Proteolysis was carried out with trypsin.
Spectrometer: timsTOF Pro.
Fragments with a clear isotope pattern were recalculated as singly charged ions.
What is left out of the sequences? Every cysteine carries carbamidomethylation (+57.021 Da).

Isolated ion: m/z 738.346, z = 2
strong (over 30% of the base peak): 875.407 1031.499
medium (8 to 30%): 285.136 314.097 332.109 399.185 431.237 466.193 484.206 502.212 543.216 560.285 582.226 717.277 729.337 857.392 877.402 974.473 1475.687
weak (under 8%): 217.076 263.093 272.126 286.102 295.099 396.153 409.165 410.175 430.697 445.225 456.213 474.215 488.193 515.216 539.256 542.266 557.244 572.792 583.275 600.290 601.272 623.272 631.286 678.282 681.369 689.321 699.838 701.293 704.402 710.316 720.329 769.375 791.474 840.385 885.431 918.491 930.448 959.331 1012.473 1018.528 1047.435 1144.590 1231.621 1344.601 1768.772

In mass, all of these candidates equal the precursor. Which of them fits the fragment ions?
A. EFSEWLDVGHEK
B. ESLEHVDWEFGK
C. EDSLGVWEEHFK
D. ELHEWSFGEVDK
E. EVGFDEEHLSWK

Best fit: C

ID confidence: 99%
Marked peaks: 1031.50 -> y8, 875.41 -> y6, 582.23 -> internal-WEEH, 1475.69 -> precursor, 560.29 -> y4, 974.47 -> y7, 543.22 -> internal-EEHF, 431.24 -> y3, 729.34 -> precursor-H2O²⁺, 332.11 -> b3, 285.14 -> internal-HF, 314.10 -> b3-H2O, 484.21 -> b5-H2O, 857.39 -> y6-H2O, 502.21 -> b5, 689.32 -> y5, 542.27 -> y4-H2O, 1144.59 -> y9, 1231.62 -> y10, 572.79 -> y9²⁺, 583.28 -> b6-H2O, 601.27 -> b6, 396.15 -> internal-EEH